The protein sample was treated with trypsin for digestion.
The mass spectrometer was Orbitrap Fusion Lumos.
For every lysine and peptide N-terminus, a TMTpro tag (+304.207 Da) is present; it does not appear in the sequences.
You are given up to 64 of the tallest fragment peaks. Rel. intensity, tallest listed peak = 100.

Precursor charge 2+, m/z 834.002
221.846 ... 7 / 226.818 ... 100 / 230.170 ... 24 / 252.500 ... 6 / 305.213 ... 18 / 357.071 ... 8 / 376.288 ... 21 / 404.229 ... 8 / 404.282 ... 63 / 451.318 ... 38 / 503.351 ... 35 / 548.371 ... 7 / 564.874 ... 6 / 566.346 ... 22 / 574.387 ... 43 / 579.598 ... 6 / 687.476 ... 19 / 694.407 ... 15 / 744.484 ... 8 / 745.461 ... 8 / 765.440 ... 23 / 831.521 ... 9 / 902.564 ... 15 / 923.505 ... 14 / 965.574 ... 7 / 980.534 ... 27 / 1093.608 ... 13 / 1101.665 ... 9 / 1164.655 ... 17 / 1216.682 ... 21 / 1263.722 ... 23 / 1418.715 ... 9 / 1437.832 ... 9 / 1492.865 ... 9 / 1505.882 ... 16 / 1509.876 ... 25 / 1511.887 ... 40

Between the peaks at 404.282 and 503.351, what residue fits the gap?
Subtraction gives 99.069, which matches the residue mass of valine (V) (99.068).

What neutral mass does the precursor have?
1665.989 Da, found by subtracting 1.00728 from the m/z and multiplying the difference by 2.

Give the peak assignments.
y1 = 451.318, y2 = 566.346, y3 = 694.407, y4 = 765.440, y6 = 923.505, y7 = 980.534, y8 = 1093.608, y9 = 1164.655, y10 = 1263.722, b1 = 404.282, b2 = 503.351, b3 = 574.387, b4 = 687.476, b5 = 744.484, b6 = 831.521, b7 = 902.564, b9 = 1101.665, b10 = 1216.682, a1 = 376.288, whole tag = 305.213

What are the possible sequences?
VVALGSAAQDK
Conf.: firm, 99%
Lower-ranked matches: none